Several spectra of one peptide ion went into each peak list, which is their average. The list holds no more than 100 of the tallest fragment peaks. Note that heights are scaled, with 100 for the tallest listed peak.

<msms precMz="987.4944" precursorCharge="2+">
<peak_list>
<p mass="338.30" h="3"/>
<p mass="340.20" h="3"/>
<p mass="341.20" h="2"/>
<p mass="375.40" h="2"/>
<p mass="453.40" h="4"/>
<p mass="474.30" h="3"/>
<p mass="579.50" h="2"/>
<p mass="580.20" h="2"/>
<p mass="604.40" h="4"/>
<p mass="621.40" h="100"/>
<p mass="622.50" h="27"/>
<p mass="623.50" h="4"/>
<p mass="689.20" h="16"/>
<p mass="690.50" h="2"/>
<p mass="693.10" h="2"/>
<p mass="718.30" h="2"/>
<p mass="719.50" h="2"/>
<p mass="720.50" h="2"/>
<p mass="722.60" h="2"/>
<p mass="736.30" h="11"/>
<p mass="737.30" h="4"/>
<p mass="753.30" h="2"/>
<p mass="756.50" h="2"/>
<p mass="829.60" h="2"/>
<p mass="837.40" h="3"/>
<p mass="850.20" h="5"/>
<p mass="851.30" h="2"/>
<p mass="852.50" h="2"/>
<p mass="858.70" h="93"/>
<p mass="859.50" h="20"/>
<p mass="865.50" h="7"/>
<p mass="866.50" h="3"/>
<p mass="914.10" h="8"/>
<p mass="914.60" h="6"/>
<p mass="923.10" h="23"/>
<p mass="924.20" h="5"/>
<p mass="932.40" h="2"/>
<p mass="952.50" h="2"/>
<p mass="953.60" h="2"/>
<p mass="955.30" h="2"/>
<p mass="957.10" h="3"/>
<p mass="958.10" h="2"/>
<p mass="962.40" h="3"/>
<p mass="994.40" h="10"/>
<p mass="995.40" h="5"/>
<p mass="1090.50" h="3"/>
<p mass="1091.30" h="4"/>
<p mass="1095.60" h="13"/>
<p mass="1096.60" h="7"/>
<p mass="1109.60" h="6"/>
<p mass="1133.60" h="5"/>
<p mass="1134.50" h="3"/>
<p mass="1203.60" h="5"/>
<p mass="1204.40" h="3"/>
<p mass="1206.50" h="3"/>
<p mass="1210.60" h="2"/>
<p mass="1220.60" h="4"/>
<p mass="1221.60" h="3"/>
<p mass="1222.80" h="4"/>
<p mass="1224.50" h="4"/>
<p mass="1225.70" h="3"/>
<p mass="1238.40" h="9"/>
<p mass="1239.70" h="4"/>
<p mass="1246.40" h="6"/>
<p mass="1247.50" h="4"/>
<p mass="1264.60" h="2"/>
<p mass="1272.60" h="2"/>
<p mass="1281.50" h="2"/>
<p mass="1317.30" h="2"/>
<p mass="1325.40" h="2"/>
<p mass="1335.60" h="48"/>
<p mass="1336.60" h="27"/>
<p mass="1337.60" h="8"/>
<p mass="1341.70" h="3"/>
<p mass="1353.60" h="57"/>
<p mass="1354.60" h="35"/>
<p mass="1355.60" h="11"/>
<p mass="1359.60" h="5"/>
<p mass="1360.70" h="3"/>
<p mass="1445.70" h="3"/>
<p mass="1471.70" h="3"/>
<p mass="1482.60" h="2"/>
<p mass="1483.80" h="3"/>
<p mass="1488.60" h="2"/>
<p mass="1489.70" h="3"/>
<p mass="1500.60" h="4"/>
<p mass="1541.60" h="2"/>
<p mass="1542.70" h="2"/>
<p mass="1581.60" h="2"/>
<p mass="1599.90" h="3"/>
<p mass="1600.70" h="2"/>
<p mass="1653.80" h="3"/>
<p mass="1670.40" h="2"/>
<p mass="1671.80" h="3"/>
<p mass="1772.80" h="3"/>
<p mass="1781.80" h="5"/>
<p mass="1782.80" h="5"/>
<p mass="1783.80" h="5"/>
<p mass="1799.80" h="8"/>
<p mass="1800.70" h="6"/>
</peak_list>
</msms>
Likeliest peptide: EEPLEILREEDFVAER
Conf.: almost certain
Molecular formula: C86H136N22O31
Cleavages seen: 10 of 15
From protein: Glutamate--cysteine ligase (gshA, P0A6W9)
Position in protein: 477-492
Annotation:
y4+: 474.30
b5-H2O+: 580.20
y5+: 621.40
y5+ M+1: 622.50
y11++: 689.20
y6-H2O+: 718.30
y6+: 736.30
y6+ M+1: 737.30
y12++: 753.30
y14++: 858.70
y7+: 865.50
y7+ M+1: 866.50
y15-H2O++: 914.10
y15++: 923.10
a8+: 952.50
b8-H2O+: 962.40
y8+: 994.40
y8+ M+1: 995.40
b9+: 1109.60
a10+: 1210.60
b10-H2O+: 1220.60
b10+: 1238.40
b11-H2O+: 1335.60
b11+: 1353.60
b11+ M+1: 1354.60
y11-NH3+: 1359.60
y11-NH3+ M+1: 1360.70
b12-H2O+: 1482.60
b12+: 1500.60
b14-NH3+: 1653.80
b15-H2O+: 1781.80
b15+: 1799.80
b15+ M+1: 1800.70

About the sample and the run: The sample comes from Escherichia coli. Frag. method: CID. Low-resolution MS/MS; allow 0.5 m/z on fragment masses.